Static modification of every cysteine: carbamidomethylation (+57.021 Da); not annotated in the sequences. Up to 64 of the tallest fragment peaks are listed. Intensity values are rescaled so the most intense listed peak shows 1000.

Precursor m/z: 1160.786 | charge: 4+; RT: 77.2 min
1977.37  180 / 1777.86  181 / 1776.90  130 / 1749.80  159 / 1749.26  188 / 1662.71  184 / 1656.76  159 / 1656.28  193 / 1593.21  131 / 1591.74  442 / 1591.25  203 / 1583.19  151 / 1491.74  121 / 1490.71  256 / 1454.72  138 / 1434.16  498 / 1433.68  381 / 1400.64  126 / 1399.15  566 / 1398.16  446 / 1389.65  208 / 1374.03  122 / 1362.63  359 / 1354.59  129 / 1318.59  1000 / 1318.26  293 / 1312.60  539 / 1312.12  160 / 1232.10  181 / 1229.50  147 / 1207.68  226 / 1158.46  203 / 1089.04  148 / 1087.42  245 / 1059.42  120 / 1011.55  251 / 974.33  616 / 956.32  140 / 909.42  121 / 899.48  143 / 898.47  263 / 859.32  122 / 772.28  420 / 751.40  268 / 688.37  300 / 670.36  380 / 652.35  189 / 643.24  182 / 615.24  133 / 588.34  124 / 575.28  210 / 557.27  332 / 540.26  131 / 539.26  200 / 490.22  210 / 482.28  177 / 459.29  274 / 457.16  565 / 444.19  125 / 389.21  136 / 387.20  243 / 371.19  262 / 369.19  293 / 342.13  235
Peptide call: WISTSIPEDDWESDLAATCSAEYHVHNACSPVLFYEAIQK (probable)
Modifications: only the fixed ones
Theoretical neutral mass: 4639.0948 Da
Share of listed intensity explained: 58%
Precursor neutral mass: 4639.115 Da
Order not shown by the fragments: W1-S3, T4-S5, P7-E12, S13-L15, S20-V25, H26-S30, P31-V32, A37-K40
Assignments: 342.13 = PED internal | 369.19 = b3-18 | 371.19 = DLAA internal | 387.20 = b3 | 389.21 = ISTS internal | 457.16 = PEDD internal | 459.29 = y4 | 557.27 = b5-18 | 575.28 = b5 | 588.34 = y5 | 643.24 = PEDDW internal | 670.36 = b6-18 | 688.37 = b6 | 751.40 = y6 | 772.28 = PEDDWE internal | 898.47 = y7 | 1011.55 = y8 | 1207.68 = y10 | 1232.10 = y21^2 | 1312.12 = y22^2 | 1312.60 = b11-18 | 1318.26 = y34^3 | 1318.59 = y34^3 M+1 | 1362.63 = y23^2 | 1389.65 = y24-17^2 | 1398.16 = y24^2 | 1433.68 = y25^2 | 1591.25 = y28^2 | 1591.74 = y28^2 M+1 | 1776.90 = y15

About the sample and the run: The sample was digested using trypsin. Fragmentation = HCD.